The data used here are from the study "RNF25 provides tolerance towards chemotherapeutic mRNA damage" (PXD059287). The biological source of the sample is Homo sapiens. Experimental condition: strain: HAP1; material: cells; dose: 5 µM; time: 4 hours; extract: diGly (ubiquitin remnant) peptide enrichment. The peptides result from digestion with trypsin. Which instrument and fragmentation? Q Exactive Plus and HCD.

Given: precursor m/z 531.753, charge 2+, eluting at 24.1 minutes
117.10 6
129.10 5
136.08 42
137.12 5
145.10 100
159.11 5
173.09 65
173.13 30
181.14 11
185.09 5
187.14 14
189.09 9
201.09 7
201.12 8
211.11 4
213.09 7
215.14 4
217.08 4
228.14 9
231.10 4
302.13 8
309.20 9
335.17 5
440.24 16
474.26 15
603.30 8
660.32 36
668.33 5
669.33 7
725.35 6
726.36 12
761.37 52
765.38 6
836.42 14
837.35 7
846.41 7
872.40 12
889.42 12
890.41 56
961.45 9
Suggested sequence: TAETGYMQR[Label:13C(6)] - 99%
Modified residues: a heavy SILAC label on R9; Chemical formula: C37[13C]6H69N13O16S; Explained intensity: 69%; Bond coverage: 8 of 8; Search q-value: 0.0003
Identified fragments:
117.10 6 ?
129.10 5 ?
136.08 42 imm(Y)
137.12 5 ?
145.10 100 a2
159.11 5 ?
173.09 65 b2
173.13 30 ?
181.14 11 y1
185.09 5 ?
187.14 14 ?
189.09 9 ?
201.09 7 int(AE)
201.12 8 ?
211.11 4 ?
213.09 7 int(ET-H2O)
215.14 4 ?
217.08 4 ?
228.14 9 ?
231.10 4 int(ET)
302.13 8 b3
309.20 9 y2
335.17 5 ?
440.24 16 y3
474.26 15 ?
603.30 8 y4
660.32 36 y5
668.33 5 ?
669.33 7 ?
725.35 6 ?
726.36 12 ?
761.37 52 y6
765.38 6 ?
836.42 14 ?
837.35 7 ?
846.41 7 ?
872.40 12 y7-H2O
889.42 12 ?
890.41 56 y7
961.45 9 y8